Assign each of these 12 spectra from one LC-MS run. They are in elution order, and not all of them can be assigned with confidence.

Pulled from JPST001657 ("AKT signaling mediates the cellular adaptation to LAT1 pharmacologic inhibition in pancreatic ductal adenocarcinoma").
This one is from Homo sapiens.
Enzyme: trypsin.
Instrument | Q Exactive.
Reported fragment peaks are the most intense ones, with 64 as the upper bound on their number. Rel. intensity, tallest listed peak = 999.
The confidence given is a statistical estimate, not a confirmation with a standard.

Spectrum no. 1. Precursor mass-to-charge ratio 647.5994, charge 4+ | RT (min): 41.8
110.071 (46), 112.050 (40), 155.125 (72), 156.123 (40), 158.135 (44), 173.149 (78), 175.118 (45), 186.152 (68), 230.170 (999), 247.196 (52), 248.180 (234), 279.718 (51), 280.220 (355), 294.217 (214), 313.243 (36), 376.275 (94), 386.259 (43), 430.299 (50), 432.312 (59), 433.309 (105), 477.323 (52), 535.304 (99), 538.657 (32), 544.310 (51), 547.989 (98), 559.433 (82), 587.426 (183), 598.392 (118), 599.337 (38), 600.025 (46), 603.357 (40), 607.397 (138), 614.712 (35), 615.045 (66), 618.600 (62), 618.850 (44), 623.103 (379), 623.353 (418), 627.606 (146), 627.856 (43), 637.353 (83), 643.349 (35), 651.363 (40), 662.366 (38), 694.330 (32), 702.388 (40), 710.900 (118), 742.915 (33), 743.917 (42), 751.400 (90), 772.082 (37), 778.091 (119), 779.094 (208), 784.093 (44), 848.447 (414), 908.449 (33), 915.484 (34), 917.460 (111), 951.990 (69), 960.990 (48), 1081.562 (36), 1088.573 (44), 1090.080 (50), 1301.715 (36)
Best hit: (+229.16)-K(+229.16)PSGS(+79.97)GDQSK(+229.16)PNC(+57.02)TK(+229.16) (0.85); else (+229.16)-K(+229.16)PS(+79.97)GSGDQSK(+229.16)PNC(+57.02)TK(+229.16) (0.10)
The fragments leave the site open.
Theoretical neutral mass: 2586.3648 Da
Protein match: DnaJ homolog subfamily B member 14 (DNAJB14, Q8TBM8)
Annotation (top candidate):
376.275 → y1 +K(+229.16)
477.323 → y2 +T
637.353 → y3 +C(+57.02)
751.400 → y4 +N
848.447 → y5 +P
603.357 → y6++ +K(+229.16)
710.900 → y8++ +QS
587.426 → b1 +(+229.16)-K(+229.16)
294.217 → b1++
386.259 → b3++ +PS
702.388 → y8-NH3++
951.990 → y14-H3PO4++
535.304 → b7-H3PO4++
599.337 → b8-H3PO4++
559.433 → a1
623.103 → p-H3PO4++++
230.170 → tag ion
623.353 → p-H3PO4++++ M+1

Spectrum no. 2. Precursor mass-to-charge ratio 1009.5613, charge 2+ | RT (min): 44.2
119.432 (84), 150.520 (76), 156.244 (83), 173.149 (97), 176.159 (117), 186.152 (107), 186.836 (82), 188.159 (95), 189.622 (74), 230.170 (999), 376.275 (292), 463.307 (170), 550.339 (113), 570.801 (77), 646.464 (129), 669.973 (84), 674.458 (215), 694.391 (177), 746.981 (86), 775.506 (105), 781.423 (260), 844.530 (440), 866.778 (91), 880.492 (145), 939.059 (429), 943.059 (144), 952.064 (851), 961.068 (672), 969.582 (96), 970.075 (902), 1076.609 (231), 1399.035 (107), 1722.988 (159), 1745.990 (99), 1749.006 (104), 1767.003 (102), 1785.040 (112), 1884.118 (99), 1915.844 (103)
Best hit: (+229.16)-SK(+229.16)TS(+79.97)PVVSGSSSK(+229.16) (0.99)
Theoretical neutral mass: 2017.1065 Da
Protein match: Centrosomal protein of 170 kDa (CEP170, Q5SW79)
Annotation:
376.275 → y1 +K(+229.16)
463.307 → y2 +S
550.339 → y3 +S
694.391 → y5 +GS
781.423 → y6 +S
880.492 → y7 +V
1076.609 → y9 +PV
674.458 → b2 +(+229.16)-SK(+229.16)
775.506 → b3 +T
844.530 → b4-H3PO4
646.464 → a2
230.170 → tag ion

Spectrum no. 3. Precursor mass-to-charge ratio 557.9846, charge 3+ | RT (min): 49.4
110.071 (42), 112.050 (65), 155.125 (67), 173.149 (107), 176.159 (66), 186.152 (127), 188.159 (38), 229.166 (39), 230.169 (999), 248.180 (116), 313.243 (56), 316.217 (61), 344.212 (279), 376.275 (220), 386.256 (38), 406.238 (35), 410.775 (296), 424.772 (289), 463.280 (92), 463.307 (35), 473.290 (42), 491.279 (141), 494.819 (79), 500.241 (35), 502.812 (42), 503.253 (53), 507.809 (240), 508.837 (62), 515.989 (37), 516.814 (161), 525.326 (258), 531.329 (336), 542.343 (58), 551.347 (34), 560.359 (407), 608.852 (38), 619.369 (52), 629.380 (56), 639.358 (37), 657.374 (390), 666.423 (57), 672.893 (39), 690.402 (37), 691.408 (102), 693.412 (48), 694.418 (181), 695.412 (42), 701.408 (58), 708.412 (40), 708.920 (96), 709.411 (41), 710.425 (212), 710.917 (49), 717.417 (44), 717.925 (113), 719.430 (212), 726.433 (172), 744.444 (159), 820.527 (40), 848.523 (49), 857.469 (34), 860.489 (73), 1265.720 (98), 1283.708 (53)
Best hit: (+229.16)-NFK(+229.16)PS(+79.97)PSK(+229.16) (0.99)
Theoretical neutral mass: 1670.9365 Da
Protein match: Fanconi anemia group J protein (BRIP1, Q9BX63)
Annotation:
376.275 → y1 +K(+229.16)
463.307 → y2 +S
560.359 → y3 +P
344.212 → b1 +(+229.16)-N
491.279 → b2 +F
424.772 → b3++ +K(+229.16)
542.343 → y3-H2O
629.380 → y4-H3PO4
726.433 → y5-H3PO4
507.809 → b5-H3PO4++
316.217 → a1
525.326 → p-H3PO4+++
230.169 → tag ion

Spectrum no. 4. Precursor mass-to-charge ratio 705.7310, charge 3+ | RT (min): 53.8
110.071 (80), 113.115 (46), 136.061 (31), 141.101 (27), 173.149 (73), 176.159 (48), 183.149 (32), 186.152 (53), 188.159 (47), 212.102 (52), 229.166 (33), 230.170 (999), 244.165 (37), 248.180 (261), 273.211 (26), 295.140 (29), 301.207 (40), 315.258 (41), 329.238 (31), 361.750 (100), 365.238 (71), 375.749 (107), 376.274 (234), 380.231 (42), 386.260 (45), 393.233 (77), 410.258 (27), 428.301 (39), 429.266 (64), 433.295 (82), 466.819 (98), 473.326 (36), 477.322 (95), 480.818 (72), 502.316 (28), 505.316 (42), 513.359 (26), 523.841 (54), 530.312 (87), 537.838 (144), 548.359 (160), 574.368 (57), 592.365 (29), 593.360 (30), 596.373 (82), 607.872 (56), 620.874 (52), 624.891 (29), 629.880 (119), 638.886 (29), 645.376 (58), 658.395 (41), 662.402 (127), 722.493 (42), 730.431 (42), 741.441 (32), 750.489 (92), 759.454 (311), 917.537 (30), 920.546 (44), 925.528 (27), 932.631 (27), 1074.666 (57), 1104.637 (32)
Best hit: (+229.16)-YK(+229.16)PLNTT(+79.97)PNATK(+229.16) (0.75); else (+229.16)-YK(+229.16)PLNT(+79.97)TPNATK(+229.16) (0.25)
The fragments leave the site open.
Protein match: Serine/threonine-protein phosphatase 1 regulatory subunit 10 (PPP1R10, Q96QC0)
Annotation (top candidate):
376.274 → y1 +K(+229.16)
477.322 → y2 +T
548.359 → y3 +A
662.402 → y4 +N
759.454 → y5 +P
380.231 → y5++
393.233 → b1 +(+229.16)-Y
750.489 → b2 +K(+229.16)
375.749 → b2++
480.818 → b4++ +PL
1074.666 → b5 +N
537.838 → b5++
645.376 → y4-NH3
741.441 → y5-H2O
629.880 → b7-H3PO4++
365.238 → a1
722.493 → a2
230.170 → tag ion

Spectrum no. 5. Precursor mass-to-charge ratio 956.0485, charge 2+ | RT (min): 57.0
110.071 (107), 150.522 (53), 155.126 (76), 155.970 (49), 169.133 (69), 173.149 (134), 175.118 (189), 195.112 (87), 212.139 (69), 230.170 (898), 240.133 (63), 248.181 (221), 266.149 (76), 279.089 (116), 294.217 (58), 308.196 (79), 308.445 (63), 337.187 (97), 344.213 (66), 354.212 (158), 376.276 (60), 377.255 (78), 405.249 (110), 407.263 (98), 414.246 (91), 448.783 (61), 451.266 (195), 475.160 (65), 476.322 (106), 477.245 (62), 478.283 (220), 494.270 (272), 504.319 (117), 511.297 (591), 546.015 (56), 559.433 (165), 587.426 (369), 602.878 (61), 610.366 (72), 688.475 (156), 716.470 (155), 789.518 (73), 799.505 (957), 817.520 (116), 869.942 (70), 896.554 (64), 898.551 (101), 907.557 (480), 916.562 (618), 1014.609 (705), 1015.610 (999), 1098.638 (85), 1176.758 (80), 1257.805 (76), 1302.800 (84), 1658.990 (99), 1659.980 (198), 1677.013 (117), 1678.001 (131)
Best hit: (+229.16)-K(+229.16)ET(+79.97)PPPLVPPAAR (0.99)
Theoretical neutral mass: 1910.0796 Da
Protein match: Methylosome protein WDR77 (WDR77, Q9BQA1)
Annotation:
175.118 → y1 +R
414.246 → y4 +PAA
511.297 → y5 +P
610.366 → y6 +V
1014.609 → y10
587.426 → b1 +(+229.16)-K(+229.16)
716.470 → b2 +E
494.270 → y5-NH3
799.505 → b3-H3PO4
896.554 → b4-H3PO4
559.433 → a1
688.475 → a2
240.133 → int. PAA
266.149 → int. PPA
308.196 → int. PPL
337.187 → int. PPAA
405.249 → int. PPPL
407.263 → int. PPLV
504.319 → int. PPPLV
230.170 → tag ion

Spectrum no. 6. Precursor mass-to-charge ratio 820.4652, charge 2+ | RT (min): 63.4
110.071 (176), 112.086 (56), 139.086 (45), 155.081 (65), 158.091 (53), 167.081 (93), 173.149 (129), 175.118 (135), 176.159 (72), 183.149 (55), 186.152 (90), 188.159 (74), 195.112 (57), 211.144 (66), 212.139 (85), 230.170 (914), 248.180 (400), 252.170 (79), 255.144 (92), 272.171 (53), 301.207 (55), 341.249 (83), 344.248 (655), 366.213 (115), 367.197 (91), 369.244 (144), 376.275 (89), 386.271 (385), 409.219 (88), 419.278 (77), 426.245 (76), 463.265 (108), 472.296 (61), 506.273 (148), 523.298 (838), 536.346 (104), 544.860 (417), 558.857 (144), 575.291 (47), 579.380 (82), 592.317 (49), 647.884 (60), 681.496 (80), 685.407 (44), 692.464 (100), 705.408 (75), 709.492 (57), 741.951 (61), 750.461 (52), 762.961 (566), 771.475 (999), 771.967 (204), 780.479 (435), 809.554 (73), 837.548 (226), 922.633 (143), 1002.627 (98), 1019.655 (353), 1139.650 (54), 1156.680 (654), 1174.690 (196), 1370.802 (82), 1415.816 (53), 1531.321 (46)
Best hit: (+229.16)-RPILQLS(+79.97)PPGPR (0.99)
Theoretical neutral mass: 1638.9174 Da
Protein match: Formin-binding protein 4 (FNBP4, Q8N3X1)
Annotation:
175.118 → y1 +R
272.171 → y2 +P
426.245 → y4 +PG
523.298 → y5 +P
386.271 → b1 +(+229.16)-R
709.492 → b4 +PIL
837.548 → b5 +Q
158.091 → y1-NH3
255.144 → y2-NH3
409.219 → y4-NH3
506.273 → y5-NH3
592.317 → y6-H3PO4
705.408 → y7-H3PO4
1156.680 → y11-H3PO4
579.380 → b3-NH3
692.464 → b4-NH3
1019.655 → b7-H3PO4
558.857 → b8-H3PO4++
681.496 → a4
809.554 → a5
771.475 → p-H3PO4++
155.081 → int. PG
183.149 → int. PI-CO
195.112 → int. PP
211.144 → int. PI
112.086 → Imm-R-NH3
230.170 → tag ion

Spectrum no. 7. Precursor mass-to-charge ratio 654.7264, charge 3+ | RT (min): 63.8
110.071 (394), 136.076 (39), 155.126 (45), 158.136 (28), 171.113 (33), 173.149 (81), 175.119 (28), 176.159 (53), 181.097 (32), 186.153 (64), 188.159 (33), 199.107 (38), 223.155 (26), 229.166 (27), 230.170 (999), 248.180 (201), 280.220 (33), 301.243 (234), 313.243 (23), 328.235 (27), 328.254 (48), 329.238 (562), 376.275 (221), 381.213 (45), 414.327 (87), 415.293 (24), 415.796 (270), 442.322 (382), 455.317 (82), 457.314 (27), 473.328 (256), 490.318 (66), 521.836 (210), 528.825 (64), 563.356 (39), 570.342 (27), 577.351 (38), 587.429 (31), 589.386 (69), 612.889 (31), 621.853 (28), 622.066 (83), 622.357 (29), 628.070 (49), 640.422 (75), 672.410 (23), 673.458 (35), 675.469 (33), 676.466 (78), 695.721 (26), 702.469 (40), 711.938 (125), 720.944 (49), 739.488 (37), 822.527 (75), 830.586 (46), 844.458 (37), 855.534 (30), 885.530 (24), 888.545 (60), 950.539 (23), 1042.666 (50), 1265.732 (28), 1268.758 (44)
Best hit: (+229.16)-VIPTVT(+79.97)PDK(+229.16)PK(+229.16) (0.99)
Theoretical neutral mass: 1961.1571 Da
Protein match: Zinc finger protein 318 (ZNF318, Q5VUA4)
Annotation:
376.275 → y1 +K(+229.16)
473.328 → y2 +P
830.586 → y3 +K(+229.16)
415.796 → y3++
1042.666 → y5 +PD
521.836 → y5++
329.238 → b1 +(+229.16)-V
442.322 → b2 +I
640.422 → b4 +PT
739.488 → b5 +V
455.317 → y2-H2O
563.356 → y6-H3PO4++
612.889 → y7-H3PO4++
711.938 → y9-H3PO4++
822.527 → b6-H3PO4
301.243 → a1
414.327 → a2
622.066 → p-H3PO4+++
171.113 → int. PT-CO
181.097 → int. PT-H2O
199.107 → int. PT
570.342 → int. PDK(+229.16)
230.170 → tag ion

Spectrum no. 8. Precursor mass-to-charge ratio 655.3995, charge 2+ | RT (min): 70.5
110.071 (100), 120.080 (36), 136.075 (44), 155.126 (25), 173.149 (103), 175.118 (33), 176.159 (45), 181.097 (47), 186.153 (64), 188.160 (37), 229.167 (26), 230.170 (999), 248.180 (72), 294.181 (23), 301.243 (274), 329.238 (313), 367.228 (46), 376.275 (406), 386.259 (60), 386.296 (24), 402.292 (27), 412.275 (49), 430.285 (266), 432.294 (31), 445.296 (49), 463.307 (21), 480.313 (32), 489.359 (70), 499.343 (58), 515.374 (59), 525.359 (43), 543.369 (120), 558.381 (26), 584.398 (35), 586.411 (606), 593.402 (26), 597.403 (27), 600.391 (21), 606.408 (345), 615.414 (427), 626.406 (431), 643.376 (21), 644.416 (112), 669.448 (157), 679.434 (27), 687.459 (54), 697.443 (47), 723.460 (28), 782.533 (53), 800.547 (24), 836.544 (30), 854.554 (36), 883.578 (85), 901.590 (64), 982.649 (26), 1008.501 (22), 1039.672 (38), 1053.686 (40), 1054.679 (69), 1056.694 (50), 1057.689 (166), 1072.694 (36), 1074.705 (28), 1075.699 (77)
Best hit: (+229.16)-VTLT(+79.97)PLK(+229.16) (0.99)
Theoretical neutral mass: 1308.7824 Da
Protein match: Histone-lysine N-methyltransferase 2A (KMT2A, Q03164)
Annotation:
376.275 → y1 +K(+229.16)
489.359 → y2 +L
586.411 → y3 +P
329.238 → b1 +(+229.16)-V
430.285 → b2 +T
543.369 → b3 +L
669.448 → y4-H3PO4
782.533 → y5-H3PO4
883.578 → y6-H3PO4
412.275 → b2-H2O
525.359 → b3-H2O
626.406 → b4-H3PO4
723.460 → b5-H3PO4
836.544 → b6-H3PO4
301.243 → a1
402.292 → a2
515.374 → a3
606.408 → p-H3PO4++
230.170 → tag ion

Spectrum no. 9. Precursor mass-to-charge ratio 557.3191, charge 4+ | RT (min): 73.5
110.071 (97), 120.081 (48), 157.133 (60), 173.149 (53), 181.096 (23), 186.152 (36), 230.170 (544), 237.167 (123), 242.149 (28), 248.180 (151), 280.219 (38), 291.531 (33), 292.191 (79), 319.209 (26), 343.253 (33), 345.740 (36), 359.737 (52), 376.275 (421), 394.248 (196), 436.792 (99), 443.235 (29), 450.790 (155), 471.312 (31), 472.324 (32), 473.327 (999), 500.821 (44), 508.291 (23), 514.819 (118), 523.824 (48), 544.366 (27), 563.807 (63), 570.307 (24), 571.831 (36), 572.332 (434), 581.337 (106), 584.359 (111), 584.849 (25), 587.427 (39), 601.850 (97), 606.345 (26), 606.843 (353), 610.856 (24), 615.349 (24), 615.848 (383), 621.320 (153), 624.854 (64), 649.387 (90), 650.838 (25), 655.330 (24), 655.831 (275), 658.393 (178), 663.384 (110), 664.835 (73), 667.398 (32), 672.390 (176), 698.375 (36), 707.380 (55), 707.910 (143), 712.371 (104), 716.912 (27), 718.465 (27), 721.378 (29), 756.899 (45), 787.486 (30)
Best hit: (+229.16)-K(+229.16)MS(+79.97)IQDSLALQPK(+229.16) (0.99)
Theoretical neutral mass: 2225.2463 Da
Protein match: Pleckstrin homology-like domain family B member 2 (PHLDB2, Q86SQ0)
Annotation:
376.275 → y1 +K(+229.16)
473.327 → y2 +P
237.167 → y2++
587.427 → b1 +(+229.16)-K(+229.16)
718.465 → b2 +M
359.737 → b2++
443.235 → b3++ +S(+79.97)
563.807 → b5++ +IQ
621.320 → b6++ +D
664.835 → b7++ +S
721.378 → b8++ +L
756.899 → b9++ +A
584.359 → y3-NH3
606.345 → y9-NH3++
787.486 → b3-H3PO4
394.248 → b3-H3PO4++
450.790 → b4-H3PO4++
514.819 → b5-H3PO4++
572.332 → b6-H3PO4++
615.848 → b7-H3PO4++
655.831 → b7-H2O++
672.390 → b8-H3PO4++
712.371 → b8-H2O++
707.910 → b9-H3PO4++
242.149 → int. IQ
230.170 → tag ion

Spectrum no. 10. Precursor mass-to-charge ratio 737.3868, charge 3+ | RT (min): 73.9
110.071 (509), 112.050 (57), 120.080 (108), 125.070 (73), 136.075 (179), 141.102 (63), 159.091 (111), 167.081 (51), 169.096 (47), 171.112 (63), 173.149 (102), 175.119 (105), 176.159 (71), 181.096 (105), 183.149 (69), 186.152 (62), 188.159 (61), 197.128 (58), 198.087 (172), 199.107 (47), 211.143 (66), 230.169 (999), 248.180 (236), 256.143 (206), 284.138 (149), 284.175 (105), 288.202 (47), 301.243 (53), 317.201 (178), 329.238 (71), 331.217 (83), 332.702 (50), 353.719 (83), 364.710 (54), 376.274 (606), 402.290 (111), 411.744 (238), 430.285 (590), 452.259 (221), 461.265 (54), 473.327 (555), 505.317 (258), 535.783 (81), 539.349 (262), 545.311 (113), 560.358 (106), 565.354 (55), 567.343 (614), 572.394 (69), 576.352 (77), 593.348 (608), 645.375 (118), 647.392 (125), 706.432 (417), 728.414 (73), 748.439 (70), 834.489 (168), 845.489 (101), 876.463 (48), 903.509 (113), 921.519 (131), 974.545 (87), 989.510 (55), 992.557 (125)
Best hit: (+229.16)-TVYLQSALSSSTS(+79.97)AEK(+229.16) (0.45); else (+229.16)-TVYLQSALS(+79.97)SSTSAEK(+229.16) (0.20); else (+229.16)-TVYLQSALSSS(+79.97)TSAEK(+229.16) (0.10); else (+229.16)-TVYLQSALSS(+79.97)STSAEK(+229.16) (0.10)
The fragments leave the site open.
Protein match: Etoposide-induced protein 2.4 homolog (EI24, O14681)
Annotation (top candidate):
376.274 → y1 +K(+229.16)
505.317 → y2 +E
576.352 → y3 +A
331.217 → b1 +(+229.16)-T
430.285 → b2 +V
593.348 → b3 +Y
706.432 → b4 +L
834.489 → b5 +Q
921.519 → b6 +S
992.557 → b7 +A
645.375 → y4-H3PO4
903.509 → b6-H2O
974.545 → b7-H2O
402.290 → a2
565.354 → a3
136.075 → Imm-Y
230.169 → tag ion

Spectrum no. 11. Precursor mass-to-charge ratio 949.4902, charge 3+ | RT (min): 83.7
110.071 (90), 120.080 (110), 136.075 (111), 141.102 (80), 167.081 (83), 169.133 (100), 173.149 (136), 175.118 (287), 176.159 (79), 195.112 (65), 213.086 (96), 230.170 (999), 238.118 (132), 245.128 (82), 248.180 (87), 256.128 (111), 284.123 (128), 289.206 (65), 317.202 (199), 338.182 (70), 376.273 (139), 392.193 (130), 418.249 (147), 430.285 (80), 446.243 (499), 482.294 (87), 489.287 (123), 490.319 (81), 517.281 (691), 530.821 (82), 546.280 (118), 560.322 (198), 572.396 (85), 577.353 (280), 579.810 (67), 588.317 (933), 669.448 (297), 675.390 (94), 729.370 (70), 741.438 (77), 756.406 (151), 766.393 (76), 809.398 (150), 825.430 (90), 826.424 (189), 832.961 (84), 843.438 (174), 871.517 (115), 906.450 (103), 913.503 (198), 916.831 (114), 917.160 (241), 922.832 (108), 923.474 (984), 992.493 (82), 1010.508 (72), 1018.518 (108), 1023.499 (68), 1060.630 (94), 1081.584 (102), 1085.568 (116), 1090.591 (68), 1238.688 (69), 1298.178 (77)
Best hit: (+229.16)-SEAAPASLEGGSLK(+229.16)S(+79.97)PPPFFYR (0.85); else (+229.16)-SEAAPASLEGGS(+79.97)LK(+229.16)SPPPFFYR (0.15)
The fragments leave the site open.
Theoretical neutral mass: 2845.4457 Da
Protein match: Protein phosphatase Slingshot homolog 1 (SSH1, Q8WYL5)
Annotation (top candidate):
175.118 → y1 +R
338.182 → y2 +Y
729.370 → y5 +PFF
826.424 → y6 +P
923.474 → y7 +P
317.202 → b1 +(+229.16)-S
446.243 → b2 +E
517.281 → b3 +A
588.317 → b4 +A
756.406 → b6 +PA
843.438 → b7 +S
1085.568 → b9 +LE
809.398 → y6-NH3
906.450 → y7-NH3
992.493 → y8-H3PO4
825.430 → b7-H2O
913.503 → b15-H3PO4++
289.206 → a1
418.249 → a2
489.287 → a3
560.322 → a4
916.831 → p-H3PO4+++
195.112 → int. PP
238.118 → int. PAS-H2O
245.128 → int. PF
256.128 → int. PAS
392.193 → int. PFF
120.080 → Imm-F
136.075 → Imm-Y
230.170 → tag ion
917.160 → p-H3PO4+++ M+1

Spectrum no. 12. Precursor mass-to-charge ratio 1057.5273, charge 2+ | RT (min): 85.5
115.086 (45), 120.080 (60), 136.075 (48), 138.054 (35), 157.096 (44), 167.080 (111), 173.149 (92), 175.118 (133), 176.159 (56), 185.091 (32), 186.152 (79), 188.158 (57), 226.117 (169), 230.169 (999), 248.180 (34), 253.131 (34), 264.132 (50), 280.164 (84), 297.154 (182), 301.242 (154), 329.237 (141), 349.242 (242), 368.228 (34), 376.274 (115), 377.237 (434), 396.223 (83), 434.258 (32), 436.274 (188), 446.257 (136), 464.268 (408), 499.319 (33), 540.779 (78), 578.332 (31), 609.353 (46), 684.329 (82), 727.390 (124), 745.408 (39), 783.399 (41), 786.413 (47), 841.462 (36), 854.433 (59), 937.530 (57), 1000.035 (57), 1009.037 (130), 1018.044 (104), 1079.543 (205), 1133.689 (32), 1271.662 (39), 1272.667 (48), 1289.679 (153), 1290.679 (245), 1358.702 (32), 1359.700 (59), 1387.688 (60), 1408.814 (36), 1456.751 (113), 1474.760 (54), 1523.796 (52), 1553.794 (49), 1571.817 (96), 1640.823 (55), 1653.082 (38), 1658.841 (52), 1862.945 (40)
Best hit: (+229.16)-FSPPS(+79.97)PLPQAVFSTSSR (0.98)
Theoretical neutral mass: 2113.0448 Da
Protein match: Transcriptional enhancer factor TEF-5 (TEAD3, Q99594)
Annotation:
175.118 → y1 +R
684.329 → y6
783.399 → y7 +V
854.433 → y8 +A
1079.543 → y10 +PQ
1289.679 → y12 +PL
377.237 → b1 +(+229.16)-F
464.268 → b2 +S
1271.662 → y12-H2O
1358.702 → y13-H3PO4
446.257 → b2-H2O
727.390 → b5-H3PO4
937.530 → b7-H3PO4
349.242 → a1
436.274 → a2
297.154 → int. PQA
396.223 → int. PQAV
120.080 → Imm-F
230.169 → tag ion
1272.667 → y12-H2O M+1